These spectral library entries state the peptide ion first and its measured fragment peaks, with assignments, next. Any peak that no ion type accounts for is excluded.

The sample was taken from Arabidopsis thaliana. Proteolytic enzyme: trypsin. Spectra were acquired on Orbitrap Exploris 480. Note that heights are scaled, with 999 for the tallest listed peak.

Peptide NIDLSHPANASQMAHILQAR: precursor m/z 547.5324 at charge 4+
104.0539 96 imm(M)
110.0719 764 imm(H)
200.1394 716 a2
246.1565 999 y2
283.1407 96 internal PAN
354.1780 64 internal PANA
369.2285 101 y6 2+
374.2161 49 y3
470.2646 54 y8 2+
487.2993 330 y4
503.2653 146 y14 3+
543.2812 84 b5
569.2942 159 y10-NH3 2+
600.3845 343 y5
653.9982 442 y18 3+
705.8690 132 y13 2+
737.4395 429 y6
754.3928 750 y14 2+
808.4800 287 y7
939.5182 156 y8
Estimated confidence: high, 99%

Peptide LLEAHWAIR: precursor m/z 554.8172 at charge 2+
110.0719 176 imm(H)
175.1186 233 y1
185.1301 18 internal AI
199.1804 727 a2
209.1036 67 internal AH
215.1393 44 internal LE-CO
227.1756 368 b2
243.1342 67 internal LE
314.1687 28 internal LEA
341.6932 307 y5 2+
359.2398 195 y3
377.2100 209 y6 2+
395.1829 41 internal AHW
432.7274 205 y7-H2O 2+
441.7318 217 y7 2+
466.2202 15 internal AHWA
498.2750 429 y8 2+
524.2274 27 internal EAHW
528.2926 33 y4-NH3
536.3165 62 a5
545.3198 547 y4
564.3141 48 b5
665.3489 23 y5-NH3
682.3783 458 y5
722.3970 18 a6
750.3917 22 b6
753.4152 504 y6
821.4302 53 b7
864.4443 81 y7-H2O
882.4579 999 y7
995.5414 177 y8
Estimated confidence: high, 99%